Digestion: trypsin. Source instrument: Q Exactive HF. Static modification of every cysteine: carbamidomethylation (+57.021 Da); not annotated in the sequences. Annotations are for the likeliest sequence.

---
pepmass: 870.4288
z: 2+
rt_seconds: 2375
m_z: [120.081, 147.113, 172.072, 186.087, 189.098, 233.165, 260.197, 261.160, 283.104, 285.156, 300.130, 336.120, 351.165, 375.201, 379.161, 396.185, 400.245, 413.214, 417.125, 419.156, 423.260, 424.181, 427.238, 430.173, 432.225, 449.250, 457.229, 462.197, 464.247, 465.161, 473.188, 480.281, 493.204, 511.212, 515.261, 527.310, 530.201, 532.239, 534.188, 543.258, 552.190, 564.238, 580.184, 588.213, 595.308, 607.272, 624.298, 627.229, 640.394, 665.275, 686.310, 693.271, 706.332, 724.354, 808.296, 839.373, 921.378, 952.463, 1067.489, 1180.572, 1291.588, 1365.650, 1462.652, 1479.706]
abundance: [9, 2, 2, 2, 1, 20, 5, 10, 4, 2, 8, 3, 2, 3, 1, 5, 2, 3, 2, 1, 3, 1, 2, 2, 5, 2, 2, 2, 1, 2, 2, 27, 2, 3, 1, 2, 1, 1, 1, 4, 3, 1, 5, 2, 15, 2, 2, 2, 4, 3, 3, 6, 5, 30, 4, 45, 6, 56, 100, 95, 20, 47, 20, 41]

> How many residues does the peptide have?
Number of residues: 15.

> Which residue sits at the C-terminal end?
That is lysine (K).

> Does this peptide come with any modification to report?
Modifications to report: none.

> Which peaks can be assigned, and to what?
147.113 (y1 +K); 260.197 (y2 +I); 423.260 (y3 +Y); 480.281 (y4 +G); 595.308 (y5 +D); 724.354 (y6 +E); 839.373 (y7 +D); 952.463 (y8 +L); 1067.489 (y9 +D); 1180.572 (y10 +L); 1365.650 (y12 +GQ); 1479.706 (y13 +N); 261.160 (b2 +FL); 375.201 (b3 +N); 432.225 (b4 +G); 543.258 (b5-NH3); 1462.652 (b13-H2O); 233.165 (a2); 172.072 (internal-NG); 186.087 (internal-GQ); 285.156 (internal-LNG); 300.130 (internal-NGQ); 336.120 (internal-DGY); 413.214 (internal-LNGQ); 417.125 (internal-DEDG); 457.229 (internal-LDLD); 465.161 (internal-EDGY); 473.188 (internal-DLDE); 120.081 (imm F)

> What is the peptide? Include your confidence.
FLNGQLDLDEDGYIK - 99%

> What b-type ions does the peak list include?
b2, b3 and b4.